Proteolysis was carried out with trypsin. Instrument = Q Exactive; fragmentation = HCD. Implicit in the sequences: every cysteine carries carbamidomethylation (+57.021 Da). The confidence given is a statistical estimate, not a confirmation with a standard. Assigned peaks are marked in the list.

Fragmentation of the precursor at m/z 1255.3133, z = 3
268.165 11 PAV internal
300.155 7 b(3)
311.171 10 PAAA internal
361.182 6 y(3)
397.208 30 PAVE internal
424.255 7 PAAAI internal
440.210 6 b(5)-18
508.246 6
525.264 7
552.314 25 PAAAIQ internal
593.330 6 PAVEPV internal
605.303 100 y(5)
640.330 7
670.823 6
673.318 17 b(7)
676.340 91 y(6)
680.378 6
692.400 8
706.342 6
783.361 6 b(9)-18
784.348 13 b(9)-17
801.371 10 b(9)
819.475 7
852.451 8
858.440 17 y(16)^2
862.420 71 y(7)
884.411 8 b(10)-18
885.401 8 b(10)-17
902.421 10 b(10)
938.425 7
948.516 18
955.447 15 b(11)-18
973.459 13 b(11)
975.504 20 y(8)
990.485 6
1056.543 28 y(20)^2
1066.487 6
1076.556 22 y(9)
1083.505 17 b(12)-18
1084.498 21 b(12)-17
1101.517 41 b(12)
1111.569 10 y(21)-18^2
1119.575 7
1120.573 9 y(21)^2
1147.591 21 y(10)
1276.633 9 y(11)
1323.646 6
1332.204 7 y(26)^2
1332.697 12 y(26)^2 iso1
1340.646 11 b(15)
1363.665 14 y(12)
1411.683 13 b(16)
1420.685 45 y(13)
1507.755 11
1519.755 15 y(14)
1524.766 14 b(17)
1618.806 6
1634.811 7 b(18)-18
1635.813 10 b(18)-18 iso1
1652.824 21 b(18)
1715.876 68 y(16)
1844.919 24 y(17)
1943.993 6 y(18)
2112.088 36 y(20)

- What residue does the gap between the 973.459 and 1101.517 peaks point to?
  They sit 128.058 apart, and that matches glutamine (Q) (residue mass 128.059).

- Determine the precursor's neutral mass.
  Evaluating 3 × (m/z − 1.00728) gives 3762.918 Da.

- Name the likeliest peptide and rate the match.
  DIASANTGATAQPAAAIQPAVEPVVGSEATLWAPFGER
ID confidence: 90%

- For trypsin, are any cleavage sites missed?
  There are none.

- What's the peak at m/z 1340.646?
  The ion observed at m/z 1340.646 is b(15). It represents the first 15 residues (DIASANTGATAQPAA), charge 1+.